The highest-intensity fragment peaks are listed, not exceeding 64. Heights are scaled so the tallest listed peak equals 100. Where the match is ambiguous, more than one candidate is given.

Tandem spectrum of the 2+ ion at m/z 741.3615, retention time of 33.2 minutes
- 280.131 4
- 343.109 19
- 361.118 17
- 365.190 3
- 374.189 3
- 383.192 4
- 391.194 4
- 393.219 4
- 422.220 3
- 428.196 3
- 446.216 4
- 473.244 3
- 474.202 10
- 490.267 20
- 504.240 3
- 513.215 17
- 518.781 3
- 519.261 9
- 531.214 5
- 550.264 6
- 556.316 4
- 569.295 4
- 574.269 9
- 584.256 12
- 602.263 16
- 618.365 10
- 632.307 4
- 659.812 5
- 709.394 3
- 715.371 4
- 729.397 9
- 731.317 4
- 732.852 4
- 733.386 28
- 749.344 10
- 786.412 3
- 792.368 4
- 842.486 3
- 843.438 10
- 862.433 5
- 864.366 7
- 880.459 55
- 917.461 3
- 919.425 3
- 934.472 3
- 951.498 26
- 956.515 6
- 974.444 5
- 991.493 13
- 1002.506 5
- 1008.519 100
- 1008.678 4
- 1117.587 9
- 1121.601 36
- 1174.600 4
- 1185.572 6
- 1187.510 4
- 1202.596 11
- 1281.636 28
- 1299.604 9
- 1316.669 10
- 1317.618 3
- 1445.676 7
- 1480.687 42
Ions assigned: {"y2 +NF": 280.13, "y3 +I": 393.22, "y4 +P": 490.27, "y5 +K": 618.37, "y6 +D": 733.39, "y7 +F": 880.46, "y8 +A": 951.50, "y9 +G": 1008.52, "y10 +L": 1121.60, "y11 +C[Carbamidomethyl]": 1281.64, "b3 +EAC[Carbamidomethyl]": 361.12, "b4 +L": 474.20, "b6 +GA": 602.26, "b8 +FD": 864.37, "b11 +KPI": 1202.60, "y4-17": 473.24, "y6-18": 715.37, "y8-17": 934.47, "y9-17": 991.49, "y11-18^2": 632.31, "b3-18": 343.11, "b5-18": 513.22, "b6-18": 584.26, "b7-18": 731.32, "b9-18": 974.44, "b11-17": 1185.57, "b12-17": 1299.60, "a6": 574.27, "a11": 1174.60, "precursor-17^2": 732.85}
Ranking:
1. EAC[Carbamidomethyl]LGAFDKPINF (prob. 99%)
Mods: carbamidomethylation on C3
Calculated monoisotopic mass: 1480.7021 Da
Precursor mass error: +4.3 ppm
Share of listed intensity explained: 70%
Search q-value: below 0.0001
Measured neutral mass: 1480.708 Da
Order taken from the database: E1-A2, N12-F13

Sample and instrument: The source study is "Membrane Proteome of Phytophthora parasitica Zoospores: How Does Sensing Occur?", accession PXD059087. Sampled organism(s): Phytophthora nicotianae. Recorded for this sample: material: zoospore flagella membrane fraction; time: zoospore stage; medium: V8 liquid medium, then 2% water agar for 7 days, zoospores released in water; extract: membrane-enriched (Mem-PER), SDS-PAGE gel band in-gel tryptic digest. The digesting enzyme was trypsin. Spectrometer: timsTOF Pro.